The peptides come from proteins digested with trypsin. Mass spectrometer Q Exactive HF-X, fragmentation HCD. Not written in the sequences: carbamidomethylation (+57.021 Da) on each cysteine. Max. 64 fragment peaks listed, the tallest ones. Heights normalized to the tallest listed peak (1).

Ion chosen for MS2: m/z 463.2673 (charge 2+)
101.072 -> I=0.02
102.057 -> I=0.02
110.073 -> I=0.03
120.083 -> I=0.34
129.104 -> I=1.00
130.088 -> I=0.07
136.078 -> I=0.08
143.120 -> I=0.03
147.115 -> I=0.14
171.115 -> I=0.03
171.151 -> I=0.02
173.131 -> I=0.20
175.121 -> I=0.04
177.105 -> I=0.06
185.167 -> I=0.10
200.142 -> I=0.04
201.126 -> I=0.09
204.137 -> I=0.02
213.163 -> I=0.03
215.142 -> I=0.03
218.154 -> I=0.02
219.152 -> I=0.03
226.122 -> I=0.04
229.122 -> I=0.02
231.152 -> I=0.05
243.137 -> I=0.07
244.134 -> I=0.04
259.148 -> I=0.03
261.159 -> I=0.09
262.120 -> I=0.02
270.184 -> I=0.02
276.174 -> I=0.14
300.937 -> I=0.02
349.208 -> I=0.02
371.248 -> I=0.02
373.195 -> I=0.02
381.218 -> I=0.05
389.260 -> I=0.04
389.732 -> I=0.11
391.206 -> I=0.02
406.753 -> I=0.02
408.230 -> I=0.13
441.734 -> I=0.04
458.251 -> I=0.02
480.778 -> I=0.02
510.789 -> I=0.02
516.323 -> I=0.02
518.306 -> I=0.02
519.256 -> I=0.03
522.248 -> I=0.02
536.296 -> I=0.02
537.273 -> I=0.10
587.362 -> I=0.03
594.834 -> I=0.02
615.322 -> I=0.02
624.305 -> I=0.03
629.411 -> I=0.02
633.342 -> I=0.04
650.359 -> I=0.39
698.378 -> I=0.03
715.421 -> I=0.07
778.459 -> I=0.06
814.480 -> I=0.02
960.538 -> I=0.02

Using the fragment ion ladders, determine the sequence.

The precursor's neutral mass is 924.520 Da, given m/z 463.2673 and charge 2+.

y ions in order from the C-terminus, measured from water plus a proton (19.018):
y1 147.115: +128.097 = K
y2 261.159: +114.044 = N
y3 408.230: +147.071 = F
y4 537.273: +129.043 = E
y5 650.359: +113.086 = L/I
y6 778.459: +128.100 = K
MH+ - last y ion: 147.07 = F

b ions in order from the N-terminus, measured from a proton (1.007):
b2 276.174: +275.167 = a gap that fits F + K (order open)
b3 389.260: +113.086 = L/I
b4 518.306: +129.046 = E
The last b ion falls 389.21 short of MH+ minus water, which corresponds to an open gap

Matched peptide: FKLEFNK. Calculated mass: 924.507 Da. Note that the steps do not separate L from I.

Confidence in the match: 0.99
Assigned peaks:
- 147.115: y1 +K
- 261.159: y2 +N
- 408.230: y3 +F
- 537.273: y4 +E
- 650.359: y5 +L
- 778.459: y6 +K
- 389.732: y6++
- 276.174: b2 +FK
- 389.260: b3 +L
- 518.306: b4 +E
- 129.104: y1-H2O
- 130.088: y1-NH3
- 244.134: y2-NH3
- 391.206: y3-NH3
- 381.218: y6-NH3++
- 259.148: b2-NH3
- 371.248: b3-H2O
- 215.142: int(LE-CO)
- 243.137: int(LE)
- 262.120: int(FN)
- 102.057: immonium E
- 120.083: immonium F